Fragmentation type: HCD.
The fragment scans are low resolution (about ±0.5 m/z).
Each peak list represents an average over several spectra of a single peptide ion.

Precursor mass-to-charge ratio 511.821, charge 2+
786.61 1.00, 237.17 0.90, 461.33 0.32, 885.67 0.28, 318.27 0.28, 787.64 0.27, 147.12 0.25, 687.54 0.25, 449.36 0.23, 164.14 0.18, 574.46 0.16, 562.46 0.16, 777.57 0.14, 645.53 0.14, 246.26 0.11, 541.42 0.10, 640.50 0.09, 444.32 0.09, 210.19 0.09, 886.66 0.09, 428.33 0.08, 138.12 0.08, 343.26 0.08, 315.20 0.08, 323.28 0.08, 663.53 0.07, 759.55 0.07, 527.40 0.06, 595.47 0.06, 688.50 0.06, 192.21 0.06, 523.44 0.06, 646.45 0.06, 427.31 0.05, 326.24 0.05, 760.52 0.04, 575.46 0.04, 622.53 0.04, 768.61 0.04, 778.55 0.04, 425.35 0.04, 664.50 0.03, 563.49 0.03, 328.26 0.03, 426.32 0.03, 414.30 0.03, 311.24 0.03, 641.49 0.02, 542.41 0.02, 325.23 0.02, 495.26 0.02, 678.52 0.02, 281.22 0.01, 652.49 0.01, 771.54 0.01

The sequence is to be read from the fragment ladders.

Given a precursor m/z of 511.821 and a charge of 2+, the neutral mass equals 1021.627 Da.

The y ladder begins at 19.018 (water plus a proton) and is read from the C-terminus:
y1 147.12: +128.10 = K/Q
y2 246.26: +99.14 = V
y4 461.33: +215.07 = a mass that would fit K/Q + S, or N + T
y5 574.46: +113.13 = L/I
y6 687.54: +113.08 = L/I
y7 786.61: +99.07 = V
y8 885.67: +99.06 = V
Final y -> MH+: 136.96 = H

The b ladder begins at 1.007 (a proton) and is read from the N-terminus:
b2 237.17: +236.16 = a mass that would fit H + V
b4 449.36: +212.19 = a mass that would fit D + P, or L/I + V
b5 562.46: +113.10 = L/I
b6 663.53: +101.07 = T
b7 777.57: +114.04 = N
Delta (MH+ - H2O - last b): 227.05 = a mass that would fit A + R, or K/Q + V, or L/I + N

The match is the peptide HVVLITNVK. Its calculated mass is 1021.628 Da. Telling L from I or K from Q takes more than these masses.

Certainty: secure
Peak labels:
mz,ion
786.61,y7+
237.17,b2+
461.33,y4+
885.67,y8+
318.27,b3-H2O+
787.64,y7+ isotope
147.12,y1+
687.54,y6+
449.36,b4+
574.46,y5+
562.46,b5+
777.57,b7+
645.53,b6-H2O+
246.26,y2+
444.32,y4-NH3+
886.66,y8+ isotope
343.26,y3-NH3+
663.53,b6+
759.55,b7-H2O+
688.50,y6+ isotope
646.45,b6-H2O+ isotope
575.46,y5+ isotope
768.61,y7-H2O+
778.55,b7+ isotope
664.50,b6+ isotope
563.49,b5+ isotope